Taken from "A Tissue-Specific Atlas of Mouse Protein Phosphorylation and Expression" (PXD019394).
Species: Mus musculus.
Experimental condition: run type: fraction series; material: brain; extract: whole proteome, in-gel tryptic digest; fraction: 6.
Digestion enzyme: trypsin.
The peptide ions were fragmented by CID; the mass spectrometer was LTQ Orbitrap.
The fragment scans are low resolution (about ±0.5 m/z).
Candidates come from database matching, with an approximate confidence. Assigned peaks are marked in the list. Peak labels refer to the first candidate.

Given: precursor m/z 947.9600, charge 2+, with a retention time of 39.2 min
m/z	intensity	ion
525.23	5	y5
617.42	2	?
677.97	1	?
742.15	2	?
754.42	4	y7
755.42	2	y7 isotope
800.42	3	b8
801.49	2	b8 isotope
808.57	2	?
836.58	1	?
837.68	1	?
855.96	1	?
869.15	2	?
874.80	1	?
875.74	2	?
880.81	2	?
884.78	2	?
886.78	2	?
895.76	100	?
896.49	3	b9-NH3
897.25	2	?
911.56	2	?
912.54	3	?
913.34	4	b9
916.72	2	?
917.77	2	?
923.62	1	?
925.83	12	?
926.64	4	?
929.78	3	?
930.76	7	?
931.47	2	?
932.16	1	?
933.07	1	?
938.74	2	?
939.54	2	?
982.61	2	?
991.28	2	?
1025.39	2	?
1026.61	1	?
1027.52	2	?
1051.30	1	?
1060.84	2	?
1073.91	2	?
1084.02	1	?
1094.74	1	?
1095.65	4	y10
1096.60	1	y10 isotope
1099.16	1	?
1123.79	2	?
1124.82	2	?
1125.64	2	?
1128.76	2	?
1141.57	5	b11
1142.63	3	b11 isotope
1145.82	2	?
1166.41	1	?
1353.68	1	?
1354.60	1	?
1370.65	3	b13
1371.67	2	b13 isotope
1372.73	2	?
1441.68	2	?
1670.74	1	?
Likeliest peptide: KPEVSGSDILDNN[Deamidated]GTYGK (85%)
Modified residues: deamidation on N13
Formula: C80H127N21O32
Mass error: +5.2 ppm
Intensity explained: 17%
Cleavages seen: 4 of 17
Species: Mus musculus
Stretches of unproven order: K1-D8, L10-D11, N12-N13, G14-K18